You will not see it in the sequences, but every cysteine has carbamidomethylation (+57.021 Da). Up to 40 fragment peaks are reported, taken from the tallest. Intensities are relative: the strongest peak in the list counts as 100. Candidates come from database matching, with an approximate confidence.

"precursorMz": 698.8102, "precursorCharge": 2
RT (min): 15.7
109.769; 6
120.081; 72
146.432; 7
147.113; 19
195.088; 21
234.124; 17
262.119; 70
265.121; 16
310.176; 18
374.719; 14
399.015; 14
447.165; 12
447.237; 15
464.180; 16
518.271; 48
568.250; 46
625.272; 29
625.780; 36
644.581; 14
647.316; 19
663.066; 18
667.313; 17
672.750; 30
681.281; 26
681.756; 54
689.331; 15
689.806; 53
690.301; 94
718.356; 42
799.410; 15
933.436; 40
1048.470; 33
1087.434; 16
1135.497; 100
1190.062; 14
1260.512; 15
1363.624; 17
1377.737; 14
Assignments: y(1) (147.113); y(2) (310.176); y(3) (447.237); y(4) (518.271); y(5) (647.316); y(6) (718.356); y(8) (933.436); y(9) (1048.470); y(10) (1135.497); y(10)²⁺ (568.250); y(11)²⁺ (625.272); b(2) (262.119); b(4) (464.180); b(10) (1087.434); a(2) (234.124); p-H2O²⁺ (689.806); p-NH3²⁺ (690.301); immonium F (120.081)
Best hit: FNSDSQAEAHYK
Conf.: 0.99
Mods: none
Formula: C60H85N17O22
Mass error: +0.2 ppm
Share of listed intensity explained: 67%
Measured neutral mass: 1395.606 Da

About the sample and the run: Recorded for this sample: run type: standard. Fragmented using HCD. The peptides are synthetic standards.